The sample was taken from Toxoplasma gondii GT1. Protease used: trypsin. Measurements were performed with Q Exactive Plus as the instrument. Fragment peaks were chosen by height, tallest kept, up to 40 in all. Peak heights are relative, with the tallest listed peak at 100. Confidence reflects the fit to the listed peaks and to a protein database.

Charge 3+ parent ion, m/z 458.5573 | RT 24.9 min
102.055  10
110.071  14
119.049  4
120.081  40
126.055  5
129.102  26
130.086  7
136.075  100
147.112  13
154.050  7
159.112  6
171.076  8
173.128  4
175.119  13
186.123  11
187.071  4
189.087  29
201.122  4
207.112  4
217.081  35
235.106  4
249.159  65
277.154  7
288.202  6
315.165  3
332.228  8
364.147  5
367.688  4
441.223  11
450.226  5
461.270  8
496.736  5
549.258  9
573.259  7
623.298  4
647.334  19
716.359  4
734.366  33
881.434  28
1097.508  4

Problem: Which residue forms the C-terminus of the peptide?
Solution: Lysine, i.e. K.

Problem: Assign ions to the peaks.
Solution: {"immonium E": 102.055, "immonium F": 120.081, "y_1-H2O": 129.102, "y_1-NH3": 130.086, "immonium Y": 136.075, "y_1": 147.112, "internal IS-CO": 173.128, "internal GK": 186.123, "internal GE": 187.071, "internal SE-CO": 189.087, "internal IS": 201.122, "internal FS-CO": 207.112, "internal SE": 217.081, "internal FS": 235.106, "a_2": 249.159, "b_2": 277.154, "y_6-H2O 2+": 315.165, "y_3": 332.228, "internal SEF": 364.147, "y_7 2+": 367.688, "y_8 2+": 441.223, "y_4": 461.270, "y_9-H2O 2+": 496.736, "y_10 2+": 549.258, "y_6": 647.334, "y_7-H2O": 716.359, "y_7": 734.366, "y_8": 881.434, "y_10": 1097.508}

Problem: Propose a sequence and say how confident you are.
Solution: YISEFSGEEGKK
Match confidence: 99%
Other possibilities: nothing close

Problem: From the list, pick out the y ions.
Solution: y1, y3, y4, y6, y7, y8 and y10.

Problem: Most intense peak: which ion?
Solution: m/z 136.075 is assigned as immonium Y, that is, the immonium ion of tyrosine.